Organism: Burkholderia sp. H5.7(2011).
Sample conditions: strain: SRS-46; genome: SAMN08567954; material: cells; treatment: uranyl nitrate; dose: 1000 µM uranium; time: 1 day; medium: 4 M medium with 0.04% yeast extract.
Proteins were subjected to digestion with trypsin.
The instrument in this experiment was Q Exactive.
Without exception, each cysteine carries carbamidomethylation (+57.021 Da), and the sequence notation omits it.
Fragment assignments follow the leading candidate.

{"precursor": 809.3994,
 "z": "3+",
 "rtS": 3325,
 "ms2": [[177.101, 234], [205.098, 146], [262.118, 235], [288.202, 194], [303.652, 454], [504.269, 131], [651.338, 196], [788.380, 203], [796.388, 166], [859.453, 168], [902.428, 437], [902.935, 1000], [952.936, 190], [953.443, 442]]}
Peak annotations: {"y2": 288.202, "y4": 504.269, "y5": 651.338, "y7": 859.453, "y14++": 796.388, "y16++": 902.428, "b2": 205.098, "b3": 262.118, "b18-H2O++": 952.936, "b18-NH3++": 953.443, "a2": 177.101}
Possible identities:
#1 GFGFITPDKGGDDLFAHFSEIR - fairly confident
Modified residues: none
Formula: C112H160N28O33
Backbone bonds with an ion: 8 of 21
Neutral mass: 2425.176 Da